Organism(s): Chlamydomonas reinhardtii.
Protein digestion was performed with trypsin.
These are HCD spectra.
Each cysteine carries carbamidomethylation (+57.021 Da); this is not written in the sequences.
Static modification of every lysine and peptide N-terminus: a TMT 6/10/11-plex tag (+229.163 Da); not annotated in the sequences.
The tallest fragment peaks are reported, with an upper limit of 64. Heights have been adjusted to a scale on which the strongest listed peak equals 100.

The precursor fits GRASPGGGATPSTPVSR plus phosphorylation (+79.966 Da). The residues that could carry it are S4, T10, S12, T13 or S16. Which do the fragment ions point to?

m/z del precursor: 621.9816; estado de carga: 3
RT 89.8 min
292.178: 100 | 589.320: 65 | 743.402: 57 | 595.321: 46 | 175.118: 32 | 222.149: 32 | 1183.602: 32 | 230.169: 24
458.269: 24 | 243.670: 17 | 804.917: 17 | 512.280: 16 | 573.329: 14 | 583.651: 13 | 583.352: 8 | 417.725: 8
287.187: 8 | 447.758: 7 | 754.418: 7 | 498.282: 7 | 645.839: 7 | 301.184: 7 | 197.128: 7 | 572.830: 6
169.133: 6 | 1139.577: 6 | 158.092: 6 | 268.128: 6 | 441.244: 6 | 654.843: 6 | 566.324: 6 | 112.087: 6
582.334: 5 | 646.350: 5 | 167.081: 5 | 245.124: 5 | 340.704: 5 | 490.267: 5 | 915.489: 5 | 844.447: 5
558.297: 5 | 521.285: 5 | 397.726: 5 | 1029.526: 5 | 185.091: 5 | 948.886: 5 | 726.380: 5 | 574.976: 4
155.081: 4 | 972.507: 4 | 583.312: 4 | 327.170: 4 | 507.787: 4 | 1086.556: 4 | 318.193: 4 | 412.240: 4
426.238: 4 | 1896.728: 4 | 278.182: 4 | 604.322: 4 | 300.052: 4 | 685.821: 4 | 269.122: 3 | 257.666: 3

For y8 at 844.447, y9 at 915.489 and y13 at 1183.602, S4 gives a match and placement on T10 gives none. Putting the modification on S4 matches y6 at 646.350, y7 at 743.402 and y13 at 1183.602; putting it on S12 does not. A fit to y6 at 646.350, y7 at 743.402 and y13 at 1183.602 is obtained with S4 and not with T13. GRAS(ph)PGGGATPSTPVSR, modified at S4.

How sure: 99%
Ion assignments:
- y1 +R, 175.118
- y4 +PVS, 458.269
- y6 +ST, 646.350
- y7 +P, 743.402
- y8 +T, 844.447
- y9 +A, 915.489
- y10 +G, 972.507
- y11 +G, 1029.526
- y12 +G, 1086.556
- y13 +P, 1183.602
- b1 +G, 287.187
- b2 2+ +R, 222.149
- b3 2+ +A, 257.666
- y1-NH3, 158.092
- y2-NH3, 245.124
- y4-NH3, 441.244
- y7-NH3, 726.380
- b4-H3PO4, 583.352
- b4-H3PO4 2+, 292.178
- b5-H3PO4 2+, 340.704
- b7-H3PO4 2+, 397.726
- b8-H3PO4 2+, 426.238
- b10-H3PO4 2+, 512.280
- b12-H3PO4 2+, 604.322
- b13-H3PO4 2+, 654.843
- precursor-H3PO4 3+, 589.320
- internal PG, 155.081
- internal PS-H2O, 167.081
- internal PV-CO, 169.133
- internal PS, 185.091
- internal PV, 197.128
- internal PGGG, 269.122
- imm(R-NH3), 112.087
- cleaved tag, 230.169